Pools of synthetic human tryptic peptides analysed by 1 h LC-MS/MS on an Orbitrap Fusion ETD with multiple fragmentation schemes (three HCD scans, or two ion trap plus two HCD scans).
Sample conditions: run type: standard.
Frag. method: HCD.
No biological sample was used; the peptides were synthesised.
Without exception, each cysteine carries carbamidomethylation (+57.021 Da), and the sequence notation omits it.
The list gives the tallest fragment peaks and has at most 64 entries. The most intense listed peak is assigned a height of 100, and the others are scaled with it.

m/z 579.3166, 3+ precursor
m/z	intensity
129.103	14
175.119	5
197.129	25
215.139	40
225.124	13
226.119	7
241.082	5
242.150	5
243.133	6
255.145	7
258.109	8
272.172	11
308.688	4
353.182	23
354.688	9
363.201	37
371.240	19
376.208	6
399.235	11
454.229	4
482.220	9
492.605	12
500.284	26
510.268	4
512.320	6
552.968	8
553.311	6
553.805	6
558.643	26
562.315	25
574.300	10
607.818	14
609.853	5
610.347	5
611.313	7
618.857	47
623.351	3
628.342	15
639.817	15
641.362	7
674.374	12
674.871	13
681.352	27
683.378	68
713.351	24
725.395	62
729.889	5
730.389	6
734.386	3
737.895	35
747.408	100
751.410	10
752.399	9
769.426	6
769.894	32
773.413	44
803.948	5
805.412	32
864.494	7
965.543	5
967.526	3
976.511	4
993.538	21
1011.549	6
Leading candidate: ELQEIRLEPQEVPR, 99%
Calculated monoisotopic mass: 1734.9264 Da; Mass error: +0.9 ppm; Cleavages seen: 12 of 13; Measured neutral mass: 1734.928 Da; Order not fixed by the main ion series: L7-E8
Matched peaks: 175.12 (y1), 272.17 (y2), 371.24 (y3), 500.28 (y4), 628.34 (y5), 725.40 (y6), 363.20 (y6^2), 967.53 (y8), 562.32 (y9^2), 618.86 (y10^2), 683.38 (y11^2), 747.41 (y12^2), 803.95 (y13^2), 243.13 (b2), 769.43 (b6), 1011.55 (b8), 255.15 (y2-NH3), 611.31 (y5-NH3), 354.69 (y6-NH3^2), 553.31 (y9-H2O^2), 553.81 (y9-NH3^2), 609.85 (y10-H2O^2), 610.35 (y10-NH3^2), 674.37 (y11-H2O^2), 674.87 (y11-NH3^2), 225.12 (b2-H2O), 353.18 (b3-H2O), 482.22 (b4-H2O), 751.41 (b6-H2O), 752.40 (b6-NH3), 376.21 (b6-H2O^2), 864.49 (b7-H2O), 993.54 (b8-H2O), 215.14 (a2), 197.13 (internal-VP), 226.12 (internal-PQ), 242.15 (internal-LQ), 258.11 (internal-QE), 399.24 (internal-EIR), 454.23 (internal-PQEV), 512.32 (internal-EIRL)